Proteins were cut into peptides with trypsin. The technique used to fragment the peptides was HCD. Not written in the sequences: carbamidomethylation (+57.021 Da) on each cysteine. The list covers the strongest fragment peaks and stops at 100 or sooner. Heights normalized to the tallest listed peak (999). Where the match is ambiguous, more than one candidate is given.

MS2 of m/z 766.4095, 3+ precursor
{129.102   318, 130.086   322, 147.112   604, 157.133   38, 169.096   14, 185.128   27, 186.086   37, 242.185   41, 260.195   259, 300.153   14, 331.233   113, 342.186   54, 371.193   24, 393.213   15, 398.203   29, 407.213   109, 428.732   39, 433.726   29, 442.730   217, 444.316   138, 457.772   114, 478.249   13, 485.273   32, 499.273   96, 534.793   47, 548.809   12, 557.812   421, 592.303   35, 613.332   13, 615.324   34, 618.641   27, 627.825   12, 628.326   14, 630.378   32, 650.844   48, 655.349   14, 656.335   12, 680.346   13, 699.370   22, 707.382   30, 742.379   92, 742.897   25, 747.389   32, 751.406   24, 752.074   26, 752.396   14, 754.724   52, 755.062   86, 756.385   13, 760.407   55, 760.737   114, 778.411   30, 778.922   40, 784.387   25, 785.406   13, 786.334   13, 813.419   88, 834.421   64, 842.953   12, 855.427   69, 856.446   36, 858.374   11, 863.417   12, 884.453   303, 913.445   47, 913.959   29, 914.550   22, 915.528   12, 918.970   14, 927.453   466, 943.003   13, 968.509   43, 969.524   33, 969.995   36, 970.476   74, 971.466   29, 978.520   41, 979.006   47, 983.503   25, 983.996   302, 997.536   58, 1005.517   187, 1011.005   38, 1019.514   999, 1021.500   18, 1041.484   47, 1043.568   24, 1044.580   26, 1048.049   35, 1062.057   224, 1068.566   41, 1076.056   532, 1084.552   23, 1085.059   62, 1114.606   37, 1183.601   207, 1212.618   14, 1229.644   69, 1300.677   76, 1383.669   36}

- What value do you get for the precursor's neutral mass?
  Neutral mass: 2296.207 Da; formula: (m/z − 1.00728) × 3.

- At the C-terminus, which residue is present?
  Lysine (K).

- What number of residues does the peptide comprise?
  22 residues in total.

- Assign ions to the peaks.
  m/z 147.112: y(1)
m/z 260.195: y(2)
m/z 331.233: y(3)
m/z 444.316: y(4)
m/z 630.378: y(6)
m/z 457.772: y(8)²⁺
m/z 1114.606: y(10)
m/z 557.812: y(10)²⁺
m/z 1229.644: y(11)
m/z 615.324: y(11)²⁺
m/z 1300.677: y(12)
m/z 650.844: y(12)²⁺
m/z 707.382: y(13)²⁺
m/z 742.897: y(14)²⁺
m/z 943.003: y(18)²⁺
m/z 978.520: y(19)²⁺
m/z 186.086: b(2)
m/z 342.186: b(3)
m/z 613.332: b(6)
m/z 742.379: b(7)
m/z 813.419: b(8)
m/z 407.213: b(8)²⁺
m/z 884.453: b(9)
m/z 442.730: b(9)²⁺
m/z 997.536: b(10)
m/z 499.273: b(10)²⁺
m/z 1068.566: b(11)
m/z 534.793: b(11)²⁺
m/z 1183.601: b(12)
m/z 592.303: b(12)²⁺
m/z 627.825: b(13)²⁺
m/z 1383.669: b(14)
m/z 834.421: b(16)²⁺
m/z 927.453: b(18)²⁺
m/z 983.996: b(19)²⁺
m/z 1019.514: b(20)²⁺
m/z 1076.056: b(21)²⁺
m/z 129.102: y(1)-H2O
m/z 130.086: y(1)-NH3
m/z 242.185: y(2)-H2O
m/z 548.809: y(10)-H2O²⁺
m/z 1212.618: y(11)-NH3
m/z 1048.049: y(20)-NH3²⁺
m/z 398.203: b(8)-H2O²⁺
m/z 433.726: b(9)-H2O²⁺
m/z 1011.005: b(20)-NH3²⁺
m/z 760.407: parent-H2O³⁺
m/z 760.737: parent-NH3³⁺
m/z 157.133: internal AI-CO
m/z 185.128: internal AI
m/z 300.153: internal IAD
m/z 371.193: internal AIAD
m/z 628.326: b(13)²⁺+i

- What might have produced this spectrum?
  GQRASLEAAIADAEQRGELAIK
Conf.: high, 99%
Other contenders: n/a